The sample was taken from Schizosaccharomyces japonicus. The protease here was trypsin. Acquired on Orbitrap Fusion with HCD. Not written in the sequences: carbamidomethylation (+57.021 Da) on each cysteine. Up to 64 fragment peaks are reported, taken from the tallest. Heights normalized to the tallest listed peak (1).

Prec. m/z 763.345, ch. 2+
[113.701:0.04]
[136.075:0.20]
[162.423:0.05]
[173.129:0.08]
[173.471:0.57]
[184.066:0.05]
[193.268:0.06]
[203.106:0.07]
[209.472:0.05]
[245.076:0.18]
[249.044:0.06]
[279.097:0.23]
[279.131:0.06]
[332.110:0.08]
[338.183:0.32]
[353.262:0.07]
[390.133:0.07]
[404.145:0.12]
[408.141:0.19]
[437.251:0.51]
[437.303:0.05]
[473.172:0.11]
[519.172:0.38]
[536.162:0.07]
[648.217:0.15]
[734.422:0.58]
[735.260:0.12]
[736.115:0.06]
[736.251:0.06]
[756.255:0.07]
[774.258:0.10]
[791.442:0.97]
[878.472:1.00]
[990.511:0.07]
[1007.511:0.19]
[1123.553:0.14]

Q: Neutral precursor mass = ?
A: Neutral mass: 1524.675 Da; formula: (m/z − 1.00728) × 2.

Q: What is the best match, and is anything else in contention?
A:
- [Gln->pyro-Glu]-QEYDESGPSIVYR [0.99]

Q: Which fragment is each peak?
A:
mz,ion
338.183,y_2
437.251,y_3
734.422,y_6
791.442,y_7
878.472,y_8
1007.511,y_9
404.145,b_3
519.172,b_4
648.217,b_5
774.258,b_7-H2O
245.076,DE internal
279.097,YD internal
332.110,DES internal
390.133,EYD-H2O internal
408.141,EYD internal
136.075,imm(Y)

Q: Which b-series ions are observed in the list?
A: b3, b4 and b5.

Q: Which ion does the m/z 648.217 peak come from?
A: The peak at m/z 648.217 is b_5: the first 5 residues (QEYDE), charge 1+.